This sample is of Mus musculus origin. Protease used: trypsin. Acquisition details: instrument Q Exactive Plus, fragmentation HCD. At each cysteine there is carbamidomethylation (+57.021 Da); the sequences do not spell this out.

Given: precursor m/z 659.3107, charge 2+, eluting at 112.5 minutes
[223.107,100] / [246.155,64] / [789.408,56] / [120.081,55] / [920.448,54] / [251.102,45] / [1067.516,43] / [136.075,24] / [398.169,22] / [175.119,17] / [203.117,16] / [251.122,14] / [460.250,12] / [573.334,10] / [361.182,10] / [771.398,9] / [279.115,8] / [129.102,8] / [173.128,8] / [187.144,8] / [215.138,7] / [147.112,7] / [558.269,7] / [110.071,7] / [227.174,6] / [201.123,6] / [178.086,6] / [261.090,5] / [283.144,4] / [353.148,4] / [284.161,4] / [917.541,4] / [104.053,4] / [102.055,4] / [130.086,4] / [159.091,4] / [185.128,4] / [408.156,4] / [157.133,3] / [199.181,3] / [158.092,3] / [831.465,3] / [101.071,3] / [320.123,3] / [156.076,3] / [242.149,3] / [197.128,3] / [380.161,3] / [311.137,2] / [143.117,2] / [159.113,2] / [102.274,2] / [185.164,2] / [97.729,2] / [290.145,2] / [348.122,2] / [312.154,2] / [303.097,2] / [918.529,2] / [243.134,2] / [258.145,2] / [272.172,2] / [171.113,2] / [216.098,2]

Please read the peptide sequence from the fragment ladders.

With a charge of 2+, the precursor at m/z 659.3107 amounts to 1316.607 Da as a neutral molecule.

y series read C-terminus first; origin at water plus a proton (19.018):
y1 175.119: +156.101 = R
y2 246.155: +71.036 = A
y3 361.182: +115.027 = D
y4 460.250: +99.068 = V
y5 573.334: +113.084 = L/I
y7 789.408: +216.074 = a gap that may be D + T, or E + S (this step gives no order)
y8 920.448: +131.040 = M
y9 1067.516: +147.068 = F
Interval from the last y ion to the full peptide (MH+): 250.10 = a gap that may be S + Y (this step gives no order)

b ladder, starting at 1.007 for a proton, read from the N-terminus:
b2 251.102: +250.095 = a gap that may be S + Y (this step gives no order)
b3 398.169: +147.067 = F

Putting the steps together: {250.095}FM{216.074}LVDAR. This is not a full sequence. I and L are not distinguished.

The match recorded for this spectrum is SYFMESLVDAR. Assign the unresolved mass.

250.095 Da is SY, whose residues add up to 250.095.
216.074 Da is ES, whose residues add up to 216.075.
Total: 1316.607 Da calculated, 1316.607 Da from the precursor.

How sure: very high
Fragment annotation: 223.107 = a2, 246.155 = y2, 789.408 = y7, 120.081 = immonium F, 920.448 = y8, 251.102 = b2, 1067.516 = y9, 136.075 = immonium Y, 398.169 = b3, 175.119 = y1, 251.122 = internal FM-CO, 460.250 = y4, 573.334 = y5, 361.182 = y3, 771.398 = y7-H2O, 279.115 = internal FM, 173.128 = internal SL-CO, 201.123 = internal SL, 261.090 = internal ME, 283.144 = internal YF-CO, 104.053 = immonium M, 102.055 = immonium E, 408.156 = internal FME, 158.092 = y1-NH3, 380.161 = b3-H2O, 311.137 = internal YF, 348.122 = internal MES